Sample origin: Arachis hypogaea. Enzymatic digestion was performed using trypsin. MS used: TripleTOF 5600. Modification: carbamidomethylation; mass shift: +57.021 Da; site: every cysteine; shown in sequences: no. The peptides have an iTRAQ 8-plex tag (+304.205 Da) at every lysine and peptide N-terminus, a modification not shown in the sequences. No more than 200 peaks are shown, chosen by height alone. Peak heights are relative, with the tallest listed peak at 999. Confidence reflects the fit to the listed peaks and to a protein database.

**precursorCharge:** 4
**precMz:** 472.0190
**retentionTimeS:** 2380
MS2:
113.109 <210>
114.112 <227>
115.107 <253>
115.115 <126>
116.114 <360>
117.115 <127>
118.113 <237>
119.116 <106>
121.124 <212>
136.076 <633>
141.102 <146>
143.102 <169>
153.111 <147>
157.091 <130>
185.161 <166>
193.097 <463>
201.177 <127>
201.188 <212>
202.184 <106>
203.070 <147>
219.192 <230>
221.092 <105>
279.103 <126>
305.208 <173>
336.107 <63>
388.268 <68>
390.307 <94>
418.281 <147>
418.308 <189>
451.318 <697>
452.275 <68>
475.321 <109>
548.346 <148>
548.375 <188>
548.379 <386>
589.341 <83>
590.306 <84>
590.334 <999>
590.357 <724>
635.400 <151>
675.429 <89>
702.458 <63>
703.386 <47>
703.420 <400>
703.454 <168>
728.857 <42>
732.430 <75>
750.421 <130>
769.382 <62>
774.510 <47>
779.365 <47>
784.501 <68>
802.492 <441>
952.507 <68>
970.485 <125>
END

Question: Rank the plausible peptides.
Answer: LGDIVLGYDSPK, 0.99

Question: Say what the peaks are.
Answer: 590.334 = b3, 451.318 = y1, 136.076 = imm. Y, 193.097 = int. GY-CO, 802.492 = b5, 703.420 = b4, 116.114 = reporter, 115.107 = reporter, 118.113 = reporter, 114.112 = reporter, 113.109 = reporter, 548.375 = y2, 635.400 = y3, 750.421 = y4, 117.115 = reporter, 115.115 = reporter, 475.321 = b2, 119.116 = reporter, 221.092 = int. GY, 390.307 = a1, 675.429 = a4, 732.430 = y4-H2O, 784.501 = b5-H2O, 952.507 = y6-H2O

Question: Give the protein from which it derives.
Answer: Aldose 1-epimerase (Ahy_B10g105459, A0A444X861), residues 64 to 75.

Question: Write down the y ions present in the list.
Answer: y1, y2, y3 and y4.